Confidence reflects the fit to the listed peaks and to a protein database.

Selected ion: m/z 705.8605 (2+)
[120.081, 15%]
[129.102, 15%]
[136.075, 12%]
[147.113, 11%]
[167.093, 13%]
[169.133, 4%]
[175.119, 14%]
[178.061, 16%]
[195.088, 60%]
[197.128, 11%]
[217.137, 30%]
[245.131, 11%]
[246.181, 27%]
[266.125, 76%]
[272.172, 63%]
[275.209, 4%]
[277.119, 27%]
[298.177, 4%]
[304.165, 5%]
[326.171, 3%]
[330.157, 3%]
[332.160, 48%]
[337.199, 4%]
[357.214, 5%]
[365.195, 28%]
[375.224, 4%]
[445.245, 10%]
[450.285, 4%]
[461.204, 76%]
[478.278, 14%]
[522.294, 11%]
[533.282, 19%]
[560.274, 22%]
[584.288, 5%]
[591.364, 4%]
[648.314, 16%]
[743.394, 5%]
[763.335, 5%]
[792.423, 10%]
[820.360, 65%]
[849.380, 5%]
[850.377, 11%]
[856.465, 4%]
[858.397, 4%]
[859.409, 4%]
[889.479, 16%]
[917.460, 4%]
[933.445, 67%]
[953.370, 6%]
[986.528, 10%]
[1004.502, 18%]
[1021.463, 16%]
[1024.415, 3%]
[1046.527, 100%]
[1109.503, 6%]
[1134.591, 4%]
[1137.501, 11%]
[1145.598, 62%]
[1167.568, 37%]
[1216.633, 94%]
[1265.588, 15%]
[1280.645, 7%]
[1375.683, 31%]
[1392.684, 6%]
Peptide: GHAVLLGDDTWAR
ID confidence: 0.99
Competing matches: none
Molecular formula: C62H95N19O19
Theoretical neutral mass: 1409.7052 Da
Error: +0.9 ppm
Matched intensity: 49%
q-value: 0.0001
Organism: Trichoplusia ni
Precursor neutral mass: 1409.706 Da
Ions assigned:
[120.081, 15%] (none)
[129.102, 15%] (none)
[136.075, 12%] (none)
[147.113, 11%] (none)
[167.093, 13%] (a2)
[169.133, 4%] (none)
[175.119, 14%] (y1)
[178.061, 16%] (none)
[195.088, 60%] (b2)
[197.128, 11%] (none)
[217.137, 30%] (none)
[245.131, 11%] (none)
[246.181, 27%] (none)
[266.125, 76%] (b3)
[272.172, 63%] (none)
[275.209, 4%] (none)
[277.119, 27%] (none)
[298.177, 4%] (none)
[304.165, 5%] (none)
[326.171, 3%] (none)
[330.157, 3%] (none)
[332.160, 48%] (none)
[337.199, 4%] (a4)
[357.214, 5%] (none)
[365.195, 28%] (b4)
[375.224, 4%] (none)
[445.245, 10%] (none)
[450.285, 4%] (a5)
[461.204, 76%] (none)
[478.278, 14%] (b5)
[522.294, 11%] (none)
[533.282, 19%] (y4)
[560.274, 22%] (none)
[584.288, 5%] (none)
[591.364, 4%] (b6)
[648.314, 16%] (y5)
[743.394, 5%] (none)
[763.335, 5%] (y6)
[792.423, 10%] (none)
[820.360, 65%] (y7)
[849.380, 5%] (none)
[850.377, 11%] (none)
[856.465, 4%] (none)
[858.397, 4%] (none)
[859.409, 4%] (none)
[889.479, 16%] (none)
[917.460, 4%] (none)
[933.445, 67%] (y8)
[953.370, 6%] (none)
[986.528, 10%] (none)
[1004.502, 18%] (none)
[1021.463, 16%] (none)
[1024.415, 3%] (none)
[1046.527, 100%] (y9)
[1109.503, 6%] (none)
[1134.591, 4%] (none)
[1137.501, 11%] (none)
[1145.598, 62%] (y10)
[1167.568, 37%] (none)
[1216.633, 94%] (y11)
[1265.588, 15%] (none)
[1280.645, 7%] (none)
[1375.683, 31%] (none)
[1392.684, 6%] (none)

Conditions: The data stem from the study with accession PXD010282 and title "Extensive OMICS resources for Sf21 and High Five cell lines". The study's record names Spodoptera frugiperda and Trichoplusia ni. Peptides were produced with trypsin as the protease. The software merged each recognised isotope cluster into one peak at charge 1.